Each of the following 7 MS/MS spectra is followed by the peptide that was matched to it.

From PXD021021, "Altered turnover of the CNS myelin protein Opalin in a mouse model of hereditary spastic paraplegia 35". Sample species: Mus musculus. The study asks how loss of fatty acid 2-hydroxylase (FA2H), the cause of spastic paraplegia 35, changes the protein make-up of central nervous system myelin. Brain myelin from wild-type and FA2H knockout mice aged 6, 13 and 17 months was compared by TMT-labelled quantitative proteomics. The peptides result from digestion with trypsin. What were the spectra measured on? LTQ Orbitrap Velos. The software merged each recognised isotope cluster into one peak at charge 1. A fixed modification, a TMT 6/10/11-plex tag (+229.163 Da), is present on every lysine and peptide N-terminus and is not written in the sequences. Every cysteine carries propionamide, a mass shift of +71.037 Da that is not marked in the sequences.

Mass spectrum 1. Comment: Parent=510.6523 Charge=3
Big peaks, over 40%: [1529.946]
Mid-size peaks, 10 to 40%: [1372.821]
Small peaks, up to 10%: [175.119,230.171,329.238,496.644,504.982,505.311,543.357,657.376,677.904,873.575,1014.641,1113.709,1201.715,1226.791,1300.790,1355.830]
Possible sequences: {"VNVDKVLER": "99%"}
Theoretical neutral mass: 1528.9343 Da
Error: +0.5 ppm
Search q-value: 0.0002
Ions assigned:
m/z 175.119: y1
m/z 230.171: tag ion
m/z 329.238: b1
m/z 504.982: precursor-NH3+++
m/z 657.376: b4
m/z 873.575: y5
m/z 1014.641: b5
m/z 1113.709: b6
m/z 1201.715: y8
m/z 1226.791: b7
m/z 1355.830: b8
m/z 1529.946: precursor

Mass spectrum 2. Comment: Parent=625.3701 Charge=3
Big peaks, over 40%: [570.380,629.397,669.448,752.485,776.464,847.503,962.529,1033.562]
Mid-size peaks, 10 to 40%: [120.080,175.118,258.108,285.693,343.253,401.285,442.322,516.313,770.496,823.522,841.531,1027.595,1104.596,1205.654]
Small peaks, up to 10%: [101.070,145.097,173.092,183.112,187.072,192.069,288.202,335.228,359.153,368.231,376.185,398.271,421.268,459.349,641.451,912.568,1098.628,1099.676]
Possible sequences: {"IVQVTAADAFLDLIR": "99%"}
Theoretical neutral mass: 1873.0876 Da
Error: +0.5 ppm
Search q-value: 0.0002
Ions assigned:
m/z 101.070: imm. Q
m/z 120.080: imm. F
m/z 145.097: int(TA-CO)
m/z 173.092: int(TA)
m/z 175.118: y1
m/z 187.072: int(AD)
m/z 258.108: int(AAD)
m/z 288.202: y2
m/z 343.253: b1
m/z 359.153: int(TAAD)
m/z 376.185: int(FLD)
m/z 401.285: y3
m/z 442.322: b2
m/z 516.313: y4
m/z 570.380: b3
m/z 629.397: y5
m/z 641.451: a4
m/z 669.448: b4
m/z 752.485: b5-H2O
m/z 770.496: b5
m/z 776.464: y6
m/z 823.522: b6-H2O
m/z 841.531: b6
m/z 847.503: y7
m/z 912.568: b7
m/z 962.529: y8
m/z 1027.595: b8
m/z 1033.562: y9
m/z 1098.628: b9
m/z 1104.596: y10
m/z 1205.654: y11

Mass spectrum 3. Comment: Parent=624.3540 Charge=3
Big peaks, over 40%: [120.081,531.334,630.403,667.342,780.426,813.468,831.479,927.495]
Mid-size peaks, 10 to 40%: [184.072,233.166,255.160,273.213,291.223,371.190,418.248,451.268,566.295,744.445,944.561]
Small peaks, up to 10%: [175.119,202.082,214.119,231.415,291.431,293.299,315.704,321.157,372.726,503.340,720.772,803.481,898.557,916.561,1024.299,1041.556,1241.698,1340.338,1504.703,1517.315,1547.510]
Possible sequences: {"STLVNSLFLTDLYR": "99%"}
Theoretical neutral mass: 1870.0403 Da
Error: -0.1 ppm
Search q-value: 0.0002
Ions assigned:
m/z 120.081: imm. F
m/z 175.119: y1
m/z 184.072: int(NS-H2O)
m/z 202.082: int(NS)
m/z 214.119: int(VN)
m/z 321.157: y2-NH3
m/z 418.248: b2
m/z 451.268: y3
m/z 503.340: a3
m/z 531.334: b3
m/z 566.295: y4
m/z 630.403: b4
m/z 667.342: y5
m/z 744.445: b5
m/z 780.426: y6
m/z 803.481: a6
m/z 813.468: b6-H2O
m/z 831.479: b6
m/z 927.495: y7
m/z 944.561: b7

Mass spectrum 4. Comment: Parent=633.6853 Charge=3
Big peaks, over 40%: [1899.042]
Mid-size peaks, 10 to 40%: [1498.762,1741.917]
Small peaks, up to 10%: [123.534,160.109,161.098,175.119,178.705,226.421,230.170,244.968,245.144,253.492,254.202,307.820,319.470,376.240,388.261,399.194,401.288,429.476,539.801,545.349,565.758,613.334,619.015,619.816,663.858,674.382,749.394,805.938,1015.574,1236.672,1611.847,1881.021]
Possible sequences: {"KTSCEFTGDILR": "99%"}
Theoretical neutral mass: 1898.0337 Da
Error: +0.2 ppm
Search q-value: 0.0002
Ions assigned:
m/z 175.119: y1
m/z 230.170: tag ion
m/z 388.261: b3++
m/z 401.288: y3
m/z 539.801: b5++
m/z 613.334: b6++
m/z 663.858: b7++
m/z 674.382: y6
m/z 1498.762: b9
m/z 1611.847: b10
m/z 1899.042: precursor

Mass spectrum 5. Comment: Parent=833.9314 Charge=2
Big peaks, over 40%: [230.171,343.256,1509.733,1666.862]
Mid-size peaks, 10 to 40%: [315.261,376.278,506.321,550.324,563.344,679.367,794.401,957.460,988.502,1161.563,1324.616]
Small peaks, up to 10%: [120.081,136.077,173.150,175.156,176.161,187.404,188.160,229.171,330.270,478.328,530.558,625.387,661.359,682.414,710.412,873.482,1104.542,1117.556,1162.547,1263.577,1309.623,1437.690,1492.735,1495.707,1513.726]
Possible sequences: {"IYGFYDECK": "99%"}
Theoretical neutral mass: 1665.8478 Da
Error: +0.3 ppm
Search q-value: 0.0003
Ions assigned:
m/z 120.081: imm. F
m/z 136.077: imm. Y
m/z 230.171: tag ion
m/z 315.261: a1
m/z 343.256: b1
m/z 376.278: y1
m/z 478.328: a2
m/z 506.321: b2
m/z 550.324: y2
m/z 563.344: b3
m/z 661.359: y3-H2O
m/z 679.367: y3
m/z 682.414: a4
m/z 710.412: b4
m/z 794.401: y4
m/z 873.482: b5
m/z 957.460: y5
m/z 988.502: b6
m/z 1104.542: y6
m/z 1117.556: b7
m/z 1161.563: y7
m/z 1324.616: y8
m/z 1666.862: precursor

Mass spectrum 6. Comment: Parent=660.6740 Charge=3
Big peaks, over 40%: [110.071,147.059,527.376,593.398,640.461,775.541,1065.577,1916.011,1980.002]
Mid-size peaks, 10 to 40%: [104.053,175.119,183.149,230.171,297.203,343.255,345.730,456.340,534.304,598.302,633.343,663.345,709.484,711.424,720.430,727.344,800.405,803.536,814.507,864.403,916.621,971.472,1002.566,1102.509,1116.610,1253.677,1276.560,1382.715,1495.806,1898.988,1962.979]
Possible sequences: {"ILALCMGNHELYM(ox)R": "99%"}
Theoretical neutral mass: 1978.9994 Da
Error: +0.4 ppm
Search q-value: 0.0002
Ions assigned:
m/z 104.053: imm. M
m/z 110.071: imm. H
m/z 175.119: y1
m/z 230.171: tag ion
m/z 343.255: b1
m/z 456.340: b2
m/z 527.376: b3
m/z 534.304: y4-CH4SO
m/z 598.302: y4
m/z 640.461: b4
m/z 663.345: y5-CH4SO
m/z 727.344: y5
m/z 800.405: y6-CH4SO
m/z 814.507: b5
m/z 864.403: y6
m/z 971.472: y8-CH4SO
m/z 1002.566: b7
m/z 1102.509: y9-CH4SO
m/z 1116.610: b8
m/z 1253.677: b9
m/z 1276.560: y10-CH4SO
m/z 1382.715: b10
m/z 1495.806: b11
m/z 1980.002: precursor

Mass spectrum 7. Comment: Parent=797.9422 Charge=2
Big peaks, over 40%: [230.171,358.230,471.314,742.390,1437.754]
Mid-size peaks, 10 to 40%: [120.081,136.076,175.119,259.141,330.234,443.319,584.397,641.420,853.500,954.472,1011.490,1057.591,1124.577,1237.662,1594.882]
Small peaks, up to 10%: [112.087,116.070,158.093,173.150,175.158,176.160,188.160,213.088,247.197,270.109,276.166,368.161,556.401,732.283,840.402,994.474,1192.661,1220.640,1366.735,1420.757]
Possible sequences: {"QLLGPDFGYVTR": "99%"}
Theoretical neutral mass: 1593.8718 Da
Error: -1.2 ppm
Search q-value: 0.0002
Ions assigned:
m/z 112.087: imm. R-NH3
m/z 120.081: imm. F
m/z 136.076: imm. Y
m/z 158.093: y1-NH3
m/z 175.119: y1
m/z 213.088: int(PD)
m/z 230.171: tag ion
m/z 259.141: y2-NH3
m/z 270.109: int(GPD)
m/z 276.166: y2
m/z 330.234: a1
m/z 358.230: b1
m/z 368.161: int(FGY)
m/z 443.319: a2
m/z 471.314: b2
m/z 556.401: a3
m/z 584.397: b3
m/z 641.420: b4
m/z 742.390: y6
m/z 853.500: b6
m/z 954.472: y8
m/z 994.474: y9-NH3
m/z 1011.490: y9
m/z 1057.591: b8
m/z 1124.577: y10
m/z 1237.662: y11
m/z 1420.757: b11
m/z 1594.882: precursor